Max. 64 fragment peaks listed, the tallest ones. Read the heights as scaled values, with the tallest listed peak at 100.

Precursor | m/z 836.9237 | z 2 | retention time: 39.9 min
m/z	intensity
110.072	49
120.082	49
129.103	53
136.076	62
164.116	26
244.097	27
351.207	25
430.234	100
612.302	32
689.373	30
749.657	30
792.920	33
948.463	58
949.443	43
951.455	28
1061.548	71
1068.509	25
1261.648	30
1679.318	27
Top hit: AGDPATVIFNAWPGEK, fairly high
Chemical formula: C77H113N19O23
Share of listed intensity explained: 53%
From protein: HlyD family secretion protein (C3Y92_18950, A0A4P6HPH9)
Observed mass: 1671.833 Da
Peak annotations:
430.23 y4
948.46 y8
1061.55 y9 +I
1261.65 y11 +TV
244.10 b3 +AGD
612.30 b7
129.10 y1-H2O
120.08 imm. F

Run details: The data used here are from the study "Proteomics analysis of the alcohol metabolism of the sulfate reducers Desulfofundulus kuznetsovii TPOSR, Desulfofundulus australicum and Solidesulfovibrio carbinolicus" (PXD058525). The protease used was trypsin. Instrument: Orbitrap Exploris 480, HCD.